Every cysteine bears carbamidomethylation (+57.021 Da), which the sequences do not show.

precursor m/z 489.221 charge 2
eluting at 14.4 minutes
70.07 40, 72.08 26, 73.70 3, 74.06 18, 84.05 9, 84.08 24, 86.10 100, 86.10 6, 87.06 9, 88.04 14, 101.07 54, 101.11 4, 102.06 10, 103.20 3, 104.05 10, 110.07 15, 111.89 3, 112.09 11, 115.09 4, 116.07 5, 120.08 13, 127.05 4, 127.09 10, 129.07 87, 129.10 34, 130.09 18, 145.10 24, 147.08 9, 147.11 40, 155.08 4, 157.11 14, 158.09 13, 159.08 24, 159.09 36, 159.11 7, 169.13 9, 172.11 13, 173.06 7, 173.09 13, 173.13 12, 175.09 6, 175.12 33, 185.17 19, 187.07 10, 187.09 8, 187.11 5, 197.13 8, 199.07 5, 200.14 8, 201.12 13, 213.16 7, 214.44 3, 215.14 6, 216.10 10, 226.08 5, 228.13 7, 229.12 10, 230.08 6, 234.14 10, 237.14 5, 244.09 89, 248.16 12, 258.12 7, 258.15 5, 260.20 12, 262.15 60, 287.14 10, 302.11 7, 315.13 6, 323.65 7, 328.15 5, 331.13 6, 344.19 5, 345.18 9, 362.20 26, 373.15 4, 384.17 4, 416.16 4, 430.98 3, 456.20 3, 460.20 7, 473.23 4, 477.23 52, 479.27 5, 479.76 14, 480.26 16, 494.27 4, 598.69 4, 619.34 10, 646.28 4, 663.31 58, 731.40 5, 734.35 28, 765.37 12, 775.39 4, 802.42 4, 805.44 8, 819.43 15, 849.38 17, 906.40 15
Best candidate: AGDAWDNTK [very strong]
Cleavages seen: 8 of 8
Measured neutral mass: 976.427 Da
Residues whose order the peaks leave open: none
Marked peaks: 147.11 is y1, 248.16 is y2, 362.20 is y3, 477.23 is y4, 663.31 is y5, 734.35 is y6, 849.38 is y7, 906.40 is y8, 129.07 is b2, 244.09 is b3, 315.13 is b4, 129.10 is y1-H2O, 130.09 is y1-NH3, 344.19 is y3-H2O, 345.18 is y3-NH3, 460.20 is y4-NH3, 646.28 is y5-NH3, 323.65 is y5-NH3++, 226.08 is b3-H2O, 101.07 is a2, 216.10 is a3, 287.14 is a4, 331.13 is internal-DNT, 373.15 is internal-DAW, 416.16 is internal-WDN, 74.06 is immonium T, 84.08 is immonium K-NH3, 87.06 is immonium N, 88.04 is immonium D, 101.11 is immonium K, 159.09 is immonium W

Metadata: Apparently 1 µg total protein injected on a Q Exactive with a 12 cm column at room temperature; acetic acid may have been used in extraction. Peptides were produced with trypsin as the protease. Fragment ions were generated by HCD.